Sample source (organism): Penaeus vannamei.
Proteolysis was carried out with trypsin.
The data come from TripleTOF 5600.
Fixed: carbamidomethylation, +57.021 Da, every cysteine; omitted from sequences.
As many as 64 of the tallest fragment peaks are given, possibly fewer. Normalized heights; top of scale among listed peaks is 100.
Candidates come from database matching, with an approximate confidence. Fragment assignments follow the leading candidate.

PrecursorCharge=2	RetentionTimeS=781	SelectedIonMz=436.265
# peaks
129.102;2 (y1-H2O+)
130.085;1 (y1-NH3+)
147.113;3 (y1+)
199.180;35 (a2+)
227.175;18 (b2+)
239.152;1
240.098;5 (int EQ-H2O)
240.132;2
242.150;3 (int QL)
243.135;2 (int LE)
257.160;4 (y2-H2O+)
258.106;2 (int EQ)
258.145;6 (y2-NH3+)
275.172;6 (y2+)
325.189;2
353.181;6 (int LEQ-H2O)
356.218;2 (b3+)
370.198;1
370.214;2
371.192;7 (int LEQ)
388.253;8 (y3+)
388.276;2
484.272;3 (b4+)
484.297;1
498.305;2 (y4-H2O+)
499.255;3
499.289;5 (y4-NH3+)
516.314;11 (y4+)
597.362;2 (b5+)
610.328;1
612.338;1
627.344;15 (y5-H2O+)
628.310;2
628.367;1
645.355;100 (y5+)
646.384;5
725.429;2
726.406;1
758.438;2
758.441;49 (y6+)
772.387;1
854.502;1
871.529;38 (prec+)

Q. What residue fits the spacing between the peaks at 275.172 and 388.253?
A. Between the peaks lies a gap of 113.081, matching leucine or isoleucine (L/I), for which the residue mass is 113.084.

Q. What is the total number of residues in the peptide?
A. Residues: 7.

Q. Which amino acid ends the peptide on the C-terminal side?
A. K (lysine).

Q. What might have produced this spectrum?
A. LLEQLQK
Probability correct: 0.99

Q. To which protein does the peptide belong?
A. Alpha 2 macroglobulin (C7M84_018195, A0A423SI55), residues 547 to 553; it is shared, with other genes numbering 1.